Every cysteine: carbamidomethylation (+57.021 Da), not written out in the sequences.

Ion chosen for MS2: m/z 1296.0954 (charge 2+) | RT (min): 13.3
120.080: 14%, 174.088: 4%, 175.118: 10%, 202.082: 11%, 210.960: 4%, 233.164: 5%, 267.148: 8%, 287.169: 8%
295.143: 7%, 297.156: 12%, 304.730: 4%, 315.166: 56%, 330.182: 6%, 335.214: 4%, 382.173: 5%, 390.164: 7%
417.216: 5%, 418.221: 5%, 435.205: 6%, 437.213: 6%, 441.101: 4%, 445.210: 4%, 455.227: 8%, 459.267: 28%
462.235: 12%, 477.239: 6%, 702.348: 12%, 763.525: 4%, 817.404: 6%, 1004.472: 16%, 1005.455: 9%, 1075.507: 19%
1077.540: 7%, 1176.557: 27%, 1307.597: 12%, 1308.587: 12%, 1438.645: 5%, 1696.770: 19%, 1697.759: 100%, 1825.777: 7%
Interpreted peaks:
- y1, 175.118
- y4, 459.267
- y6, 702.348
- y9, 1004.472
- y10, 1075.507
- y11, 1176.557
- y12, 1307.597
- y15, 1696.770
- b2, 202.082
- b3, 315.166
- b4, 462.235
- b3-H2O, 297.156
- b4-NH3, 445.210
- a2, 174.088
- a3, 287.169
- internal-FF-CO, 267.148
- internal-FF, 295.143
- internal-FFS, 382.173
- internal-PYE, 390.164
- F immonium, 120.080
Call: NSLFFSAQPYEMTASTNNEGNLR - 99%
Mods: none; Monoisotopic mass: 2590.1758 Da; Precursor error: +0.2 ppm; Intensity explained: 58%; Bond coverage: 11 of 22; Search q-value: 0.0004; Order taken from the database: N1-S2, F5-Q8, P9-E11, S15-N17, N18-E19, G20-L22

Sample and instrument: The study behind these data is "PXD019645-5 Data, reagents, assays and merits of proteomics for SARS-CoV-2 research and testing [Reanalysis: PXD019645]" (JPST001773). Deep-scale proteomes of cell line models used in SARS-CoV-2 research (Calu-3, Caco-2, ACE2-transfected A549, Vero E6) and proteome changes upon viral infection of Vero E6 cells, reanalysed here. Digestion protease: trypsin. Note that the instrument was Orbitrap Fusion Lumos.